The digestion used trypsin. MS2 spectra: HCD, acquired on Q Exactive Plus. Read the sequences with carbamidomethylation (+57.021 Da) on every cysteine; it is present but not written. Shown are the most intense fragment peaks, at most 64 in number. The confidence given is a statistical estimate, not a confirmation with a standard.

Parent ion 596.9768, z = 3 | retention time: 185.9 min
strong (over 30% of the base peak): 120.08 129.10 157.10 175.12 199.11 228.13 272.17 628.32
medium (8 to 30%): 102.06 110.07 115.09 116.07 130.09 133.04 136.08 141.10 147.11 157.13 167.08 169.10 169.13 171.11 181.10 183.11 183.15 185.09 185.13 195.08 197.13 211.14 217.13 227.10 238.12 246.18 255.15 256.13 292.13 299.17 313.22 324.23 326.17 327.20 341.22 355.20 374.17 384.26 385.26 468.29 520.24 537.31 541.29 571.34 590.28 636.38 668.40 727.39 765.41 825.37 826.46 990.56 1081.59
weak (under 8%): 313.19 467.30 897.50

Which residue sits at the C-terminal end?
Arginine, symbol R.

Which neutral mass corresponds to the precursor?
In daltons, 1787.909, from (m/z − 1.00728) × 3.

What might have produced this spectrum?
GVALAPTPSAVVCT(ph)LPR (confidence 99%)

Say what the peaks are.
129.10 is a2, 133.04 is imm C(cam), 141.10 is int(AP-CO), 157.10 is b2, 157.13 is int(AL-CO), 167.08 is int(PS-H2O), 169.10 is int(AP), 171.11 is int(VA), 175.12 is y1, 181.10 is int(PT-H2O), 183.15 is int(LP-CO), 185.09 is int(PS), 185.13 is int(AL), 199.11 is int(PT), 211.14 is int(LP), 228.13 is b3, 238.12 is int(PSA-H2O), 255.15 is y2-NH3, 256.13 is int(PSA), 272.17 is y2, 313.22 is a4, 341.22 is b4, 355.20 is int(PSAV), 385.26 is y3, 468.29 is y4-H3PO4, 541.29 is y10-H3PO4^2, 628.32 is y5-H3PO4, 727.39 is y6-H3PO4, 825.37 is y6, 826.46 is y7-H3PO4, 897.50 is y8-H3PO4

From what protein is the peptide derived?
Inactive phospholipase C-like protein 2 (PLCL2, Q9UPR0), residues 78 to 94.

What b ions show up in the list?
b2, b3 and b4.

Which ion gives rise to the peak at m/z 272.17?
For m/z 272.17, the assignment is y2: the last 2 residues (PR), charge 1+.

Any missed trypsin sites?
Missed sites: 0.